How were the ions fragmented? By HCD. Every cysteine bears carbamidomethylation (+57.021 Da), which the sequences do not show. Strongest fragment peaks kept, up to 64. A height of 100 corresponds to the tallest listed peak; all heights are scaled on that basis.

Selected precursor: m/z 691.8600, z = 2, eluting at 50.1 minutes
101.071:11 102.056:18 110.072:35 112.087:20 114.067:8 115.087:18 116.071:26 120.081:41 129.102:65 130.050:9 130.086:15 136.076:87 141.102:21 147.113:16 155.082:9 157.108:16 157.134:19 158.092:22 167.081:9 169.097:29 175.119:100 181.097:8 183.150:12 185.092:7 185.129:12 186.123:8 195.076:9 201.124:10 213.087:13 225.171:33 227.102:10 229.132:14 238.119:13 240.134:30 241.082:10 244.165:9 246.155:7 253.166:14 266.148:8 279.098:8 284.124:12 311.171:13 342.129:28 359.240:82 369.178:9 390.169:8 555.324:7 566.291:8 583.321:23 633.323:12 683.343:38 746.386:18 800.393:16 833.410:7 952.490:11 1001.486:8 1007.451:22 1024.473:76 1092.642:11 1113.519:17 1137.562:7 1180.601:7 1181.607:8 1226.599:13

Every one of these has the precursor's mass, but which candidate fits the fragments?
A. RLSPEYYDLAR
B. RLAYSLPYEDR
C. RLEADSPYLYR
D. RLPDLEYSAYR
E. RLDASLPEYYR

A fits best. The b and y ion matches total 10 for A, 3 for B, 3 for C, 3 for D and 3 for E.

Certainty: firm
Explained peaks: 102.056 Imm-E | 112.087 Imm-R-NH3 | 136.076 Imm-Y | 157.108 y1-H2O | 157.134 internal-LA-CO | 158.092 y1-NH3 | 167.081 internal-SP-H2O | 175.119 y1 | 185.092 internal-SP | 185.129 internal-LA | 201.124 internal-LS | 227.102 internal-PE | 229.132 y2-NH3 | 246.155 y2 | 253.166 b2-NH3 | 279.098 internal-YD | 359.240 y3 | 390.169 internal-PEY | 555.324 a5 | 566.291 b5-NH3 | 583.321 b5 | 683.343 prec-NH3++ | 746.386 b6 | 800.393 y6 | 1007.451 b8-NH3 | 1024.473 b8 | 1113.519 y9 | 1137.562 b9 | 1226.599 y10